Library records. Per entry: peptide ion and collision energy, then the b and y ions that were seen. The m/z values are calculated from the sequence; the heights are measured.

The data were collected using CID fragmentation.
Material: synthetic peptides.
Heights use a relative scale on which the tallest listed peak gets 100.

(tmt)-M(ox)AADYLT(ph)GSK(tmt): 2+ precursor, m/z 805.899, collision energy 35
* 520.329	100 y3
* 634.307	59 b4
* 977.491	37 y6
* 797.370	24 b5
* 376.276	21 y1
* 617.800	18 y9 2+
* 910.454	12 b6
* 377.206	10 b1
* 519.280	10 b3
* 448.243	7 b2
* 1092.518	6 y7
* 701.343	5 y4
* 1234.592	5 y9
* 1235.522	5 b9
* 463.308	4 y2
* 1163.555	4 y8
* 489.249	2 y6 2+
* 582.281	2 y8 2+
* 1091.468	2 b7
* 814.427	1 y5

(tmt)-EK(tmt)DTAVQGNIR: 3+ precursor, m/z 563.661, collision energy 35
* 416.252	100 b3 2+
* 858.479	32 y8
* 551.829	22 b6 2+
* 701.391	20 b9 2+
* 757.432	18 y7
* 502.295	17 b5 2+
* 466.776	12 b4 2+
* 615.858	11 b7 2+
* 644.369	8 b8 2+
* 587.326	6 y5
* 665.886	6 y10 2+
* 686.394	6 y6
* 230.137	4 y4 2+
* 359.213	4 b1
* 459.267	4 y4
* 175.119	3 y1
* 973.506	2 y9
* 831.498	1 b3

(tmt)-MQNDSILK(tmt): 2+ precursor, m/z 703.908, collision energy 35
* 689.476	100 y4
* 718.339	80 b4
* 376.276	46 y1
* 918.455	35 b6
* 489.269	34 b2
* 1031.539	27 b7
* 603.312	16 b3
* 805.371	15 b5
* 1046.604	14 y7
* 361.211	13 b1
* 602.444	13 y3
* 804.503	10 y5
* 459.777	3 y6 2+
* 523.806	3 y7 2+
* 345.242	2 y4 2+

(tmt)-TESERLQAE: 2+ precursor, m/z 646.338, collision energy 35
* 537.293	100 b7 2+
* 832.436	73 b5
* 572.812	71 b8 2+
* 416.712	65 y7 2+
* 616.341	64 y5
* 460.260	58 b2
* 676.335	48 b4
* 961.458	28 y8
* 547.292	22 b3
* 331.218	20 b1
* 473.264	13 b6 2+
* 745.384	7 y6
* 945.520	7 b6
* 219.098	5 y2
* 347.156	4 y3
* 1073.579	4 b7
* 373.196	1 y6 2+
* 481.233	1 y8 2+

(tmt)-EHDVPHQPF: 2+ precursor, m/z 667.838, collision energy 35
* 536.772	100 b7 2+
* 710.367	57 b4
* 611.299	38 b3
* 625.309	23 y5
* 1072.537	18 b7
* 472.743	17 b6 2+
* 724.378	17 y6
* 362.692	16 y6 2+
* 585.299	14 b8 2+
* 944.479	14 b6
* 528.257	8 y4
* 263.139	7 y2
* 359.213	2 b1
* 391.198	2 y3
* 496.272	2 b2
* 807.420	2 b5
* 355.687	1 b4 2+

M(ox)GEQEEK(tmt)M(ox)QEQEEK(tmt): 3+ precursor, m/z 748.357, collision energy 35
* 891.462	100 y5
* 762.419	89 y4
* 505.318	84 y2
* 634.361	74 y3
* 676.805	53 b9 2+
* 376.276	42 y1
* 826.932	42 y9 2+
* 869.877	37 b12 2+
* 805.355	32 b11 2+
* 612.776	26 b8 2+
* 955.482	26 y11 2+
* 591.208	21 b5
* 583.782	16 y7 2+
* 934.398	16 b13 2+
* 1019.521	16 y6
* 334.107	11 b3
* 462.165	11 b4
* 539.258	11 b7 2+
* 741.326	11 b10 2+
* 1077.508	11 b7
* 1224.544	11 b8
* 1166.556	5 y7

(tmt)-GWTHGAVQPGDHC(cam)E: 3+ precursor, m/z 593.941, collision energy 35
* 533.785	100 b8 2+
* 574.319	84 b3
* 420.222	62 b6 2+
* 714.251	61 y6
* 469.756	42 b7 2+
* 582.312	41 b9 2+
* 560.177	34 y4
* 736.865	28 b12 2+
* 384.703	25 b5 2+
* 668.336	25 b11 2+
* 535.222	22 y10 2+
* 445.150	17 y3
* 506.711	17 y9 2+
* 711.378	16 b4
* 941.378	14 y8
* 471.193	12 y8 2+
* 356.192	11 b4 2+
* 610.822	11 b10 2+
* 768.399	11 b5
* 308.091	9 y2
* 842.310	9 y7
* 473.271	8 b2
* 654.275	8 y12 2+
* 357.629	6 y6 2+
* 617.198	6 y5
* 603.751	5 y11 2+
* 938.505	5 b7
* 309.103	3 y5 2+
* 747.315	3 y13 2+
* 816.881	3 b13 2+
* 839.436	3 b6
* 1012.415	3 y9
* 1066.563	3 b8
* 1069.437	3 y10
* 421.659	2 y7 2+